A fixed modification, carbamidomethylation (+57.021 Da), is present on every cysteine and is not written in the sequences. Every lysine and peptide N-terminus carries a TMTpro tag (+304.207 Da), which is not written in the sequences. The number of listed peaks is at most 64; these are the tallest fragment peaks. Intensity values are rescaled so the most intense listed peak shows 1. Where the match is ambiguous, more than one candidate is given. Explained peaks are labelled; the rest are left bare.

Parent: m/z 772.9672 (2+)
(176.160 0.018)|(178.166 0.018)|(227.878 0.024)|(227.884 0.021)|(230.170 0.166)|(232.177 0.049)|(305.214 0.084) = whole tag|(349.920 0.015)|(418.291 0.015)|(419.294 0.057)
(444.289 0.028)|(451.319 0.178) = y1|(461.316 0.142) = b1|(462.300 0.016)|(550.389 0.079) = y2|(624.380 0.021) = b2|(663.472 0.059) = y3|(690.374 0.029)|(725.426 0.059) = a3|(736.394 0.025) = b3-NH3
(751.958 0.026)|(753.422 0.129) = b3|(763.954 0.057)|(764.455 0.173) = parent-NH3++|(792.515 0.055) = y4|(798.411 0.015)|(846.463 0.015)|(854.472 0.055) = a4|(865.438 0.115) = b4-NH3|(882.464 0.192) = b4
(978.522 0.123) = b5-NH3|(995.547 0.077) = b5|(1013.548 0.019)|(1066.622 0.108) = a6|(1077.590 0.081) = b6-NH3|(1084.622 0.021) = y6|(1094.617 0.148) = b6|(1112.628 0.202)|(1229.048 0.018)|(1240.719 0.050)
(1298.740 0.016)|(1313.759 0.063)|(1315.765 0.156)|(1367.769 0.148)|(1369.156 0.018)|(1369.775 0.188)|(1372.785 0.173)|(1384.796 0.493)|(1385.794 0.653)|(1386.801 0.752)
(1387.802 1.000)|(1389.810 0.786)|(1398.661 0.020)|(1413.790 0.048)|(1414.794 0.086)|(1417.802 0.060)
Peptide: RYEEIVK (almost certain, 99%)
Modified residues: only the fixed ones | Precursor mass error: -1.3 ppm | Intensity explained: 26% | Bonds covered: 6 of 6 | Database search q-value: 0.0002 | Protein: Elongation factor 1-alpha 1 (Eef1a1, P10126) | Location: 166-172 | Order not shown by the fragments: none

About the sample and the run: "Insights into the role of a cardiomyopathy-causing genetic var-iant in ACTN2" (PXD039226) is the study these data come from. The sample comes from Mus musculus. The sample: strain: C57BL/6J; material: embryonic heart ventricle; time: embryonic day 15.5; multiplexed genotypes: wild type and homozygous Actn2 p.Met228Thr (6 each). Digestion protease: trypsin. Source instrument: Q Exactive HF.